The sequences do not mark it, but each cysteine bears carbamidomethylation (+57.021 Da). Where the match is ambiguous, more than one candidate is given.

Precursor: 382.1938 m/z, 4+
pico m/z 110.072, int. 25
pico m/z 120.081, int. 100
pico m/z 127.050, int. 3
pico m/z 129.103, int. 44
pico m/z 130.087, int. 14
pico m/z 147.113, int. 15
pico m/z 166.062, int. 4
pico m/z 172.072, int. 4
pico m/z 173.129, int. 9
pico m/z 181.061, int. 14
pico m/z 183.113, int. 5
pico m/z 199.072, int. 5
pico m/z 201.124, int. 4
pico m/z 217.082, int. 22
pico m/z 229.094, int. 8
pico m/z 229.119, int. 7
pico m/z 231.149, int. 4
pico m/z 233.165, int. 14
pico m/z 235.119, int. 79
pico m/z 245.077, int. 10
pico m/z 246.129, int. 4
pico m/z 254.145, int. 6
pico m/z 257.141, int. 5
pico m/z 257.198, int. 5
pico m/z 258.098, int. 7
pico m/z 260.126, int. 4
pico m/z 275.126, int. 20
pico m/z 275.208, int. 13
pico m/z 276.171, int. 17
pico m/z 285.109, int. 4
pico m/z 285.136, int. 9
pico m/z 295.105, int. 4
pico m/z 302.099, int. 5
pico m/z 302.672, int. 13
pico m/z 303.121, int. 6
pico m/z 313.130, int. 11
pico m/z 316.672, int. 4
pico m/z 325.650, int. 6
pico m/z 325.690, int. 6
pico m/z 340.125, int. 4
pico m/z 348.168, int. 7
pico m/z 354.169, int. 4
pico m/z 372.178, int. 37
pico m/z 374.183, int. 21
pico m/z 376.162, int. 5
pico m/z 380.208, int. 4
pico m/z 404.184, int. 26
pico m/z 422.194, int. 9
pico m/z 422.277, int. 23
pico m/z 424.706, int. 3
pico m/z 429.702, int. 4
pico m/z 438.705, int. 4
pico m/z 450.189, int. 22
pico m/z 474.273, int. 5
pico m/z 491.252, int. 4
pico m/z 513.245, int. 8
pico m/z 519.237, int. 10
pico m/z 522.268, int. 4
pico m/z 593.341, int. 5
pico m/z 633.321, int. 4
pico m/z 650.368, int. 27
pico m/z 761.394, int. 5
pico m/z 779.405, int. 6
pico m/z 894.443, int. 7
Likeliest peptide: PHHFLDEGGNFKK (prob. 0.99)
PTMs: none; Monoisotopic mass: 1524.7474 Da; Error: -0.8 ppm; Share of listed intensity explained: 74%; Cleavages seen: 10 of 12; Protein match: Cytochrome P450 2C9 (CYP2C9, P11712); Taxon: Homo sapiens; Measured neutral mass: 1524.746 Da; Stretches of unproven order: P1-H2, G9-N10
Peak annotations: immonium H 110.072 | immonium F 120.081 | y1-H2O+ 129.103 | y1-NH3+ 130.087 | y1+ 147.113 | internal GN 172.072 | internal LD-CO 201.124 | internal DE-CO 217.082 | internal GGN 229.094 | internal LD 229.119 | b2+ 235.119 | internal DE 245.077 | internal HF-CO 257.141 | y2-H2O+ 257.198 | b4++ 260.126 | internal HH 275.126 | y2+ 275.208 | internal FK 276.171 | internal HF 285.136 | internal DEG 302.099 | b5++ 316.672 | y6++ 325.690 | b3-H2O+ 354.169 | b3+ 372.178 | b6++ 374.183 | internal GGNF 376.162 | internal HHF 422.194 | y3+ 422.277 | b7-H2O++ 429.702 | b7++ 438.705 | internal HFLD 513.245 | y5+ 593.341 | y6+ 650.368 | y7-H2O+ 761.394 | y7+ 779.405 | y8+ 894.443

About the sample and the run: Sample organism: Homo sapiens. Fragmented by HCD.